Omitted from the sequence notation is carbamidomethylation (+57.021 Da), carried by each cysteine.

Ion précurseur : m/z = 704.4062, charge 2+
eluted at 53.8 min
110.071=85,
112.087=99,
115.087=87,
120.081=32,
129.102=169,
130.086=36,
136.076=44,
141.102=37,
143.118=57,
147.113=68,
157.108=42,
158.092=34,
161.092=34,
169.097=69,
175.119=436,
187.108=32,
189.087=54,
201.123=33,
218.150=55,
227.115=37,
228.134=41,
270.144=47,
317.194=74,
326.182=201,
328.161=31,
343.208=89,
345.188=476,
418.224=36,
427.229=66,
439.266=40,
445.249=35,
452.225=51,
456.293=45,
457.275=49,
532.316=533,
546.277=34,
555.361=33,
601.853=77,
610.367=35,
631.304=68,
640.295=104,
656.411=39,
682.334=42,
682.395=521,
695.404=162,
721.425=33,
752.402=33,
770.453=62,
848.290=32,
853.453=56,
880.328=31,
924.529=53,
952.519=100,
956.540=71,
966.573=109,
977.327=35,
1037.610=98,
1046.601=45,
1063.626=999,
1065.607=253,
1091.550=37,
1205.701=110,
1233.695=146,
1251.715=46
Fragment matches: [(175.119, "y1 +R"), (343.208, "y3 +PA"), (456.293, "y4 +L"), (555.361, "y5 +V"), (656.411, "y6 +T"), (770.453, "y7 +N"), (966.573, "y9 +PV"), (1063.626, "y10 +P"), (532.316, "y10(2+)"), (610.367, "y11(2+) +R"), (189.087, "b2 +TS"), (345.188, "b3 +R"), (752.402, "b7"), (853.453, "b8 +T"), (427.229, "b8(2+)"), (952.519, "b9 +V"), (1065.607, "b10 +L"), (1233.695, "b12 +PA"), (157.108, "y1-H2O"), (158.092, "y1-NH3"), (326.182, "y3-NH3"), (439.266, "y4-NH3"), (1046.601, "y10-NH3"), (601.853, "y11-NH3(2+)"), (328.161, "b3-NH3"), (418.224, "b8-H2O(2+)"), (161.092, "a2"), (317.194, "a3"), (924.529, "a9"), (1037.610, "a10"), (1205.701, "a12"), (695.404, "prec-H2O(2+)"), (141.102, "int. PA-CO"), (169.097, "int. PA"), (201.123, "int. TV"), (112.087, "R-NH3 immonium")]
Proposed peptides:
1) TSRPPVNTVLPAR (0.99)
Mods: none | Formula: C61H106N20O18 | Calculated mass: 1406.7994 Da | Precursor error: -1.1 ppm | Explained intensity: 71% | Backbone bonds with an ion: 9 of 12 | From protein: RPE-retinal G protein-coupled receptor (RGR, P47803) | Location: 206-218 | Species: Bos taurus | Neutral mass: 1406.798 Da | Order not shown by the fragments: T1-S2, P5-V6, P11-A12

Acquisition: The specimen is from Bos taurus. The sample: material: rod outer segment membranes. Digestion was done with trypsin. For these measurements the instrument was Orbitrap Exploris 480 and fragmentation was done by HCD.